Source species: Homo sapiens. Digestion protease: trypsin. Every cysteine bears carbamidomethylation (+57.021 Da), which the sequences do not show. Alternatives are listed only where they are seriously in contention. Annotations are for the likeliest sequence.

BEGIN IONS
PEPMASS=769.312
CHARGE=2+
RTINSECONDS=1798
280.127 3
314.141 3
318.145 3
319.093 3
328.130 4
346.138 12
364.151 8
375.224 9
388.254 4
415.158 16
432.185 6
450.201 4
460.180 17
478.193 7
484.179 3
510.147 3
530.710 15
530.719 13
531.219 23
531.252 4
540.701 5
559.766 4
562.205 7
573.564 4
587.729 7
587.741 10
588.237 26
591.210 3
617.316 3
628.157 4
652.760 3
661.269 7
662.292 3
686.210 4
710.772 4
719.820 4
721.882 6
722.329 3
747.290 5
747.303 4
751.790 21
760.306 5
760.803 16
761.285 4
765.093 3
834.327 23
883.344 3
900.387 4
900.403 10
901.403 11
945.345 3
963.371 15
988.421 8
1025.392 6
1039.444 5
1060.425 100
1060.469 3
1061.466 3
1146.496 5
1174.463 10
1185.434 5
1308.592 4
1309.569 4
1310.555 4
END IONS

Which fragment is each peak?
m/z 375.22: y3
m/z 747.29: y5
m/z 834.33: y6
m/z 963.37: y7
m/z 1060.43: y8
m/z 530.72: y8++
m/z 1174.46: y9
m/z 587.74: y9++
m/z 661.27: y10++
m/z 364.15: b3
m/z 478.19: b4
m/z 652.76: y10-NH3++
m/z 346.14: b3-H2O
m/z 460.18: b4-H2O
m/z 450.20: a4
m/z 760.31: precursor-H2O++
m/z 760.80: precursor-NH3++
m/z 686.21: int PESY[+79.9663]E

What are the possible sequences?
ESFNPESY[+79.9663]ELDK (secure)

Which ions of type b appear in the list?
b3 and b4.

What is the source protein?
Selenide, water dikinase 1 (SEPHS1, P49903), residues 5 to 16.

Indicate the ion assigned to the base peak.
m/z 1060.425: y8, the last 8 residues (PESYELDK), charge 1+.

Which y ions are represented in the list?
y3, y5, y6, y7, y8, y9 and y10.